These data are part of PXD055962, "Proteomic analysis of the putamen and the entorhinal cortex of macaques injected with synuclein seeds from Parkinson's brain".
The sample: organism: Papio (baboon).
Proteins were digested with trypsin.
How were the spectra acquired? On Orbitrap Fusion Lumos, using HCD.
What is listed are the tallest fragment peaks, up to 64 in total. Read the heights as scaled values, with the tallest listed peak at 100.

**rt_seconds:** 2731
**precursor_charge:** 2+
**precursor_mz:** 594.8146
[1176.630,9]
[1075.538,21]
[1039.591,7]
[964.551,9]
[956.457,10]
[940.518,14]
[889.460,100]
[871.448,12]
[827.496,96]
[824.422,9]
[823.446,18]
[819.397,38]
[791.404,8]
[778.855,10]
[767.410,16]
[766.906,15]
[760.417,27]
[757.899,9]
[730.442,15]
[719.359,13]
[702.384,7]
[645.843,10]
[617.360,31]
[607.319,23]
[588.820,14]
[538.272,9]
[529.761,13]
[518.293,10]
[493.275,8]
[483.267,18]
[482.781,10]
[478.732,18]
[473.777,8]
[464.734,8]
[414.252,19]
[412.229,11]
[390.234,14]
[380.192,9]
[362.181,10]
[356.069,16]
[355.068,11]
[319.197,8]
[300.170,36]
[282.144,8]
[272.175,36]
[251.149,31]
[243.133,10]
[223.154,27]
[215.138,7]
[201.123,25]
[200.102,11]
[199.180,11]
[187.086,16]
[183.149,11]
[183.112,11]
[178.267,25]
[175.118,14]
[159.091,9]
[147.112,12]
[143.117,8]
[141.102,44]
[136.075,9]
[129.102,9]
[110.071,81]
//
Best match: LWEEQLAATK
Probability correct: 0.99
Mods: none
Calculated monoisotopic mass: 1187.6186 Da
Explained intensity: 26%
Source protein: Glucosidase 2 subunit beta (A0A0A0MVU7)
Protein positions: 173-182
Observed mass: 1187.615 Da
Order taken from the database: E4-L6, A8-T9
Ions assigned:
y1-H2O	129.10
y1	147.11
imm(W)	159.09
a2	272.18
b2	300.17
y3	319.20
y4	390.23
y9-NH3^2+	529.76
y9^2+	538.27
y7	760.42
y8-H2O	871.45
y8	889.46
y9	1075.54
Likely co-fragmented peptide: HLEINPDHPIVETLR [z=3] - y1 175.12, b2 251.15, b3 380.19, b4 493.28, y4 518.29, b5 607.32, y5 617.36, y6 730.44, b7 819.40, y7 827.50, b8 956.46, y8 964.55, y10 1176.63